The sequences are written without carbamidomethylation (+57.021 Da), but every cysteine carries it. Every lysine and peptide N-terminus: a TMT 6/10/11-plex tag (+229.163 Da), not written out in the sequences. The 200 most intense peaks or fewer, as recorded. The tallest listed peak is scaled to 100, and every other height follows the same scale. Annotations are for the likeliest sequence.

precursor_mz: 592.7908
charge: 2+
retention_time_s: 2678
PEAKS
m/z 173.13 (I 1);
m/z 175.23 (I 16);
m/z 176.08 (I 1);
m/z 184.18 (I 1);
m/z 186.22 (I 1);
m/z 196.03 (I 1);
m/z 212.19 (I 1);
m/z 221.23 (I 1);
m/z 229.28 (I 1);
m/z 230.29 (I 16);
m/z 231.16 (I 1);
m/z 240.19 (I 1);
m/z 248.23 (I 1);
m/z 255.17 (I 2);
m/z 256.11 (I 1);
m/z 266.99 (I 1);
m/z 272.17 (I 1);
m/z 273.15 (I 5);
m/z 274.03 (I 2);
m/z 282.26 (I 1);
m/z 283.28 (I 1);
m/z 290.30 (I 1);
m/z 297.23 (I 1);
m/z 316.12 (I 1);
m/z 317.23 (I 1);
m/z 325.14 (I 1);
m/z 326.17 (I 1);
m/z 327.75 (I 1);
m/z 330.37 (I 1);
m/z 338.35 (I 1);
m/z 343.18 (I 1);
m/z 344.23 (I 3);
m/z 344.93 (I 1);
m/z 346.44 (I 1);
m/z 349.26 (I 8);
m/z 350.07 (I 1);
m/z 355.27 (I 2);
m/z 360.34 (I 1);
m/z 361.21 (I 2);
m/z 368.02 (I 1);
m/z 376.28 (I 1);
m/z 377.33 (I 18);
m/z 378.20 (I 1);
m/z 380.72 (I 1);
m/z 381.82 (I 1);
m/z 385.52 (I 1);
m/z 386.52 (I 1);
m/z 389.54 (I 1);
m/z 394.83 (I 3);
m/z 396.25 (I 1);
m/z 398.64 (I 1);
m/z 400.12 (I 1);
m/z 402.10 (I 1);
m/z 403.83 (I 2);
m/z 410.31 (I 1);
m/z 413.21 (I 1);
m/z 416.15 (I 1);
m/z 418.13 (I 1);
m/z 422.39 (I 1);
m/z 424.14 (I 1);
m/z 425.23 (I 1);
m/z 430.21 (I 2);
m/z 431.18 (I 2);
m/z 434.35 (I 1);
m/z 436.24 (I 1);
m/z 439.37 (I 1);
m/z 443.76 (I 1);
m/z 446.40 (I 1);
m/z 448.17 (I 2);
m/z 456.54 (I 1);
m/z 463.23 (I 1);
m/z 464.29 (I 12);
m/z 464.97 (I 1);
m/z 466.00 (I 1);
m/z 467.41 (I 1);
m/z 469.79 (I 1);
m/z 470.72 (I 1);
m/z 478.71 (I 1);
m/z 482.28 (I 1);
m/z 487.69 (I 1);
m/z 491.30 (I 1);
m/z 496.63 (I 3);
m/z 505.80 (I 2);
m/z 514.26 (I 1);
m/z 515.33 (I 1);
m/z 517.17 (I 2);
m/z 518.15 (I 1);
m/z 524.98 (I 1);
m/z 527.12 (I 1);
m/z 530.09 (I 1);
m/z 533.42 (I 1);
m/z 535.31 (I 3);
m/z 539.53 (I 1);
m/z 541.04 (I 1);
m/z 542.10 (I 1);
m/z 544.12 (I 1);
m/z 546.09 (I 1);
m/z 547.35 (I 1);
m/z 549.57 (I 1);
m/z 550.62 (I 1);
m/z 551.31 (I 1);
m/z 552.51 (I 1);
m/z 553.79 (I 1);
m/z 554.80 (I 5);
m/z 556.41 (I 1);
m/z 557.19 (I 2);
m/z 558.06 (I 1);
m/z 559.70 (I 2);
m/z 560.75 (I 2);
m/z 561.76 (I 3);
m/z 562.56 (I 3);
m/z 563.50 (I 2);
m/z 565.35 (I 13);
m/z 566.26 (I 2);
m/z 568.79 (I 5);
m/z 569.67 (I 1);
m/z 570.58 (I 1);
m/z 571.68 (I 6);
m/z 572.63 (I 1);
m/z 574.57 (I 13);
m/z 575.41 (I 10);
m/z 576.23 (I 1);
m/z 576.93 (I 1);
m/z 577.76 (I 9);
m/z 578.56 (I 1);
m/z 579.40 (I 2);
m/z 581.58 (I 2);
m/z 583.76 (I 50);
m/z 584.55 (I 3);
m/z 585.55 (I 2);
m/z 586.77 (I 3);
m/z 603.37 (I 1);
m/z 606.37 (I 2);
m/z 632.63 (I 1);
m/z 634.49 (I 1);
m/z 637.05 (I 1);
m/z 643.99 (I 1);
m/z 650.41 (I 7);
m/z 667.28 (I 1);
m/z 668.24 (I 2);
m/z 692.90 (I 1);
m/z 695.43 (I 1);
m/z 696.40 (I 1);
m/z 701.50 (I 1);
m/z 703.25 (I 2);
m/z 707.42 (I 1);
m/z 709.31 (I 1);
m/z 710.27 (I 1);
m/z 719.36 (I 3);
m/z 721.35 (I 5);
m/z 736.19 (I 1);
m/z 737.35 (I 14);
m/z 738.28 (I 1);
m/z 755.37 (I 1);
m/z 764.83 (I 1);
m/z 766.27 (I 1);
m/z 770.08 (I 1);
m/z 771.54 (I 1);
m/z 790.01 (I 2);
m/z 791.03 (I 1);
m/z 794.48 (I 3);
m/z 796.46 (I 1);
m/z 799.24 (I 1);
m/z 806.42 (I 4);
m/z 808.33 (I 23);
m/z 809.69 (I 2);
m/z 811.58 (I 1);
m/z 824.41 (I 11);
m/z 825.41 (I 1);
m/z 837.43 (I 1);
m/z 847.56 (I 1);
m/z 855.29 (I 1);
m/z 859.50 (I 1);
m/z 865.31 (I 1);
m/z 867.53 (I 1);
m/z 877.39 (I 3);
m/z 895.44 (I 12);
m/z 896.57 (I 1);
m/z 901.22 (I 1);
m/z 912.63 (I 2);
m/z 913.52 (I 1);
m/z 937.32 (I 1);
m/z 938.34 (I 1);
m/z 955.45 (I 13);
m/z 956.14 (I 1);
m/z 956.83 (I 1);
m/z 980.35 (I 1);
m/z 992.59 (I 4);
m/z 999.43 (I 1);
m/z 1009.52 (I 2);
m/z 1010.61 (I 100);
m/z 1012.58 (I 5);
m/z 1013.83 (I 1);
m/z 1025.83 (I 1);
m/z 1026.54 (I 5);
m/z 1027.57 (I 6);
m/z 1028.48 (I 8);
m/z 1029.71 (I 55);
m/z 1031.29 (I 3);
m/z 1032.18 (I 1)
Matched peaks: 175.23 y1, 448.17 y4, 535.31 y5, 721.35 y7, 808.33 y8, 377.33 b1, 464.29 b2, 650.41 b4, 737.35 b5, 824.41 b6, 895.44 b7, 1010.61 b8, 273.15 y2-NH3, 344.23 y3-NH3, 719.36 b5-H2O, 806.42 b6-H2O, 877.39 b7-H2O, 992.59 b8-H2O, 349.26 a1, 565.35 a3, 583.76 p-H2O^2, 378.20 b1 isotope, 738.28 b5 isotope, 825.41 b6 isotope, 896.57 b7 isotope
Likeliest peptide: FSEGSSADR [0.99]
Monoisotopic mass: 1183.5672 Da
Precursor error: -0.1 ppm
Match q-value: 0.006
Source protein: 26S proteasome regulatory subunit S10B B (PAPYR_4116, A0ABQ8UMN2)
Location: 243-251
Taxon: Paratrimastix pyriformis

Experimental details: The sample material stems from Paratrimastix pyriformis. Digestion protease: trypsin. The fragmentation method was CID, and the measurements were made on Orbitrap Fusion. Low-resolution MS/MS; allow 0.5 m/z on fragment masses.